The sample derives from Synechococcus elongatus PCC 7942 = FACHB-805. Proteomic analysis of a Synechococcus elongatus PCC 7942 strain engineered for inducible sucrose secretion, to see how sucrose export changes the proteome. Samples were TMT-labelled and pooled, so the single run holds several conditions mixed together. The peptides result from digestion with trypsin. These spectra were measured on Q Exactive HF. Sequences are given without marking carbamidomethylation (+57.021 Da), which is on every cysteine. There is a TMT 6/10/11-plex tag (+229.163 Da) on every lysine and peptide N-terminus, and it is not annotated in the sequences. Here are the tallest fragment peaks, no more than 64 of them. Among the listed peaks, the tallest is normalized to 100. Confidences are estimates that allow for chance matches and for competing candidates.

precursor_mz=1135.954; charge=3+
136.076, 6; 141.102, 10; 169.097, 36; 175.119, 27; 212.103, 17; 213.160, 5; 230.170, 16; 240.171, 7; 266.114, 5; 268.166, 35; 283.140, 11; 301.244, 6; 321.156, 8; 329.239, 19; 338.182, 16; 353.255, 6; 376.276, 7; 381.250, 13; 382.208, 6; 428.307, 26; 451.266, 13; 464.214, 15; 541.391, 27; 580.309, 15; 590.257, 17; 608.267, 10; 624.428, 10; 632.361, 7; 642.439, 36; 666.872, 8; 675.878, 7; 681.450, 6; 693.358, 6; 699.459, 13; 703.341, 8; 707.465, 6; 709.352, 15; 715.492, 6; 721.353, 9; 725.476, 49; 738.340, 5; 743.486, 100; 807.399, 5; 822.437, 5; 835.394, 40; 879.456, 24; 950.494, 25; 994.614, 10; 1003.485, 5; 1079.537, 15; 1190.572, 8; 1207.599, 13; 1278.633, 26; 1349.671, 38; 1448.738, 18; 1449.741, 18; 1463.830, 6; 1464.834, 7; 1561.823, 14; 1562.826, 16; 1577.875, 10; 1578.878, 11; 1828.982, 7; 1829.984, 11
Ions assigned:
175.119 → y1 +R
338.182 → y2 +Y
451.266 → y3 +I
580.309 → y4 +E
709.352 → y5 +E
822.437 → y6 +I
879.456 → y7 +G
950.494 → y8 +A
1079.537 → y9 +E
1207.599 → y10 +Q
1278.633 → y11 +A
1349.671 → y12 +A
1448.738 → y13 +V
1561.823 → y14 +L
1828.982 → y17 +PAV
329.239 → b1 +V
428.307 → b2 +V
541.391 → b3 +I
642.439 → b4 +T
743.486 → b5 +T
994.614 → b8 +PPG
1463.830 → b13
1577.875 → b14 +N
321.156 → y2-NH3
1190.572 → y10-NH3
624.428 → b4-H2O
725.476 → b5-H2O
301.244 → a1
715.492 → a5
141.102 → int PA-CO
169.097 → int PA
212.103 → int NP
213.160 → int VI
268.166 → int PAV
283.140 → int NPA
381.250 → int PAVL
382.208 → int NPAV
464.214 → int PPGPD
136.076 → imm. Y
230.170 → whole tag
1449.741 → y13 isotope
1464.834 → b13 isotope
1562.826 → y14 isotope
1578.878 → b14 isotope
1829.984 → y17 isotope
Candidate: VVITTPPGPDGSLNPAVLVAAQEAGIEEIYR
Reliability: 99%
Theoretical neutral mass: 3404.8394 Da; Share of listed intensity explained: 82%; Source protein: Histidinol dehydrogenase (hisD, Q5MZ26); Species: Synechococcus sp.; Observed mass: 3404.840 Da; Order not fixed by the main ion series: P6-G8, P9-L13, P15-V17